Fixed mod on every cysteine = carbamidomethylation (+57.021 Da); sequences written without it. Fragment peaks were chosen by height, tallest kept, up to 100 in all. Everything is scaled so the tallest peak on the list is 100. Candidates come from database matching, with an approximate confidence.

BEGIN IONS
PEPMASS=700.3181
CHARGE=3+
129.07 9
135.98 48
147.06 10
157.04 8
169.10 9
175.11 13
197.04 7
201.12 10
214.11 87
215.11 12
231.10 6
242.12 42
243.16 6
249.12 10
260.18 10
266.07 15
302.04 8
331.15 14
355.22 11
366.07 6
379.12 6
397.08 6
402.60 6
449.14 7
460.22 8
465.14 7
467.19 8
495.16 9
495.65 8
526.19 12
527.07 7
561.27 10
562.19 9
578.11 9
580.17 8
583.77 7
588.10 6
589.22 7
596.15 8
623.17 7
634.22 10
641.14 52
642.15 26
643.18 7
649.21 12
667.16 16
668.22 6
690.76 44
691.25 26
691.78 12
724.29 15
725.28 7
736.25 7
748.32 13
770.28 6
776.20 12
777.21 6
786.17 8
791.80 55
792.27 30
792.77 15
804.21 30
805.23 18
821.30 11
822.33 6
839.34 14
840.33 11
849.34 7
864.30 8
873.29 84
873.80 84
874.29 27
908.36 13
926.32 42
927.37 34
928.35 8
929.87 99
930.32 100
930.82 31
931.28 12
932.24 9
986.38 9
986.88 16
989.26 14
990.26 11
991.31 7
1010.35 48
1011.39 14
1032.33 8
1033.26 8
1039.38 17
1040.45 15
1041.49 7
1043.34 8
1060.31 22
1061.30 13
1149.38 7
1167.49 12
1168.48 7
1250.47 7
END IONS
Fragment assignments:
m/z 147.06: y1 +K
m/z 260.18: y2 +I
m/z 331.15: y3 +A
m/z 460.22: y4 +E
m/z 561.27: y5 +T
m/z 724.29: y6 +Y
m/z 839.34: y7 +D
m/z 926.32: y8 +S
m/z 1039.38: y9 +I
m/z 1167.49: y11 +GA
m/z 266.07: b2 +HQ
m/z 397.08: b3 +M
m/z 526.19: b4 +E
m/z 641.14: b5 +D
m/z 804.21: b6 +Y
m/z 402.60: b6²⁺
m/z 989.26: b8 +QG
m/z 495.16: b8²⁺
m/z 1060.31: b9 +A
m/z 242.12: y2-H2O
m/z 821.30: y7-H2O
m/z 379.12: b3-H2O
m/z 623.17: b5-H2O
m/z 786.17: b6-H2O
m/z 1043.34: b9-NH3
m/z 776.20: a6
m/z 908.36: y8-H2O or y16-H2O²⁺
m/z 135.98: immonium Y
m/z 642.15: b5 isotope
m/z 725.28: y6 isotope
m/z 805.23: b6 isotope
m/z 1061.30: b9 isotope
m/z 1168.48: y11 isotope
Peptide: HQMEDYQGAISDYTEAIK
P(correct): 99%
PTMs: none | Formula: C90H135N23O33S | Mass error: +0.5 ppm | Matched intensity: 30% | Protein match: Tetratricopeptide TPR_2 (Tery_3314, Q10ZA6) | Observed mass: 2097.932 Da

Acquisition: This sample is of Trichodesmium erythraeum IMS101 origin. Experimental condition: strain: IMS101. Digestion protease: trypsin. Spectrometer: Orbitrap Fusion. The fragment scans are low resolution (about ±0.5 m/z).